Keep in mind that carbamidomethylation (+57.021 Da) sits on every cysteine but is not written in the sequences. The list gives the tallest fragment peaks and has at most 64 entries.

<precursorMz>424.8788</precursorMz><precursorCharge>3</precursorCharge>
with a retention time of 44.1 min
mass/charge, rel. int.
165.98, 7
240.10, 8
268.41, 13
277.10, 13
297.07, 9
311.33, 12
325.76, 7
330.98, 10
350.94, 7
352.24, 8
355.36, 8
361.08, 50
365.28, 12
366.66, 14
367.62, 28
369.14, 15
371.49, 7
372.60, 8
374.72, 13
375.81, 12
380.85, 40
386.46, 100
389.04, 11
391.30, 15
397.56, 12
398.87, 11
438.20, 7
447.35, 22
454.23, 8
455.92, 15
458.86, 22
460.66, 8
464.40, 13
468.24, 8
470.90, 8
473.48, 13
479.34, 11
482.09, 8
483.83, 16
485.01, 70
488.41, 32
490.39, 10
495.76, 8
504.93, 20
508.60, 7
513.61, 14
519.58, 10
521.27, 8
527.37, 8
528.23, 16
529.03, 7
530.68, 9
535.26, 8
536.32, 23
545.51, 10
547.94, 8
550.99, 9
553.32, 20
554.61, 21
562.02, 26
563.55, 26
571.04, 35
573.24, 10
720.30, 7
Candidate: DGHKDPSLEKF
How sure: 99%
Molecular formula: C56H85N15O19
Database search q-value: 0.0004
Protein: Uncharacterized membrane protein C569.06 (SPCC569.06, Q9Y7S5)
Protein positions: 468-478
Species: Schizosaccharomyces pombe
Neutral mass: 1271.615 Da
Order taken from the database: D1-G2, H3-K4, L8-E9
Identified fragments: 165.98 = y1, 536.32 = y4, 361.08 = y6++, 550.99 = y9++, 438.20 = b4, 553.32 = b5, 325.76 = b6++, 369.14 = b7++, 490.39 = b9++, 554.61 = b10++, 535.26 = b5-H2O, 277.10 = b5++ or y2-NH3

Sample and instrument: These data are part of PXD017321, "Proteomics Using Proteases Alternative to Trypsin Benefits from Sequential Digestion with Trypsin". The sample was prepared from Schizosaccharomyces pombe OY26. Sample details: strain: oy26; material: whole cell lysate; extract: in-gel digest with AspN. Cleaved with Asp-N. The fragmentation method was CID, and the measurements were made on LTQ Orbitrap Elite. Fragment masses are of low resolution, good to about 0.5 m/z.